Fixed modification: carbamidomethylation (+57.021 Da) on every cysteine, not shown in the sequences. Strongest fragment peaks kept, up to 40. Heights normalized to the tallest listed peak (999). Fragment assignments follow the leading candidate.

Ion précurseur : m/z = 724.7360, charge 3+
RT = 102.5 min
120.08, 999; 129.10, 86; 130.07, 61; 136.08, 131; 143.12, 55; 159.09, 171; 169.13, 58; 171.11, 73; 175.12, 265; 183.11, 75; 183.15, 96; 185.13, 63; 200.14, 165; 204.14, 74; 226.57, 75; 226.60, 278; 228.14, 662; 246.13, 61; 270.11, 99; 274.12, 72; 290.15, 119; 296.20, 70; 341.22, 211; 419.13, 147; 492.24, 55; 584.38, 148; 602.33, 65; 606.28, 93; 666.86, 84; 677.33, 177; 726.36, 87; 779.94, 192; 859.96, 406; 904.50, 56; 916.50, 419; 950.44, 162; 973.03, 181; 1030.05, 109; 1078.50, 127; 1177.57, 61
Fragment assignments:
175.12 y1+ +R
290.15 y2+ +D
602.33 y10++
666.86 y11++ +E
779.94 y13++ +LI
859.96 y14++ +C
916.50 y15++ +L
973.03 y16++ +I
1030.05 y17++ +N
228.14 b2+ +IN
341.22 b3+ +I
726.36 y6-NH3+
200.14 a2+
246.13 int. LC-CO
274.12 int. LC
120.08 F immonium
Candidates:
#1 INILCLIEIIFSRPAEDR - secure, 99%
PTMs: only the fixed ones
Chemical formula: C97H162N26O28S
Calculated monoisotopic mass: 2171.1773 Da
Explained intensity: 62%
Bonds covered: 9 of 17
Order not fixed by the main ion series: I9-E16

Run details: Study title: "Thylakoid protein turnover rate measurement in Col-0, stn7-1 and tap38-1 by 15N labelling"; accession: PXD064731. The sample was prepared from Arabidopsis thaliana. Sample conditions: strain: Col-0; genotype: wild type; treatment: 15N metabolic labelling. Enzyme: trypsin. MS2 spectra: HCD, acquired on Orbitrap Exploris 240.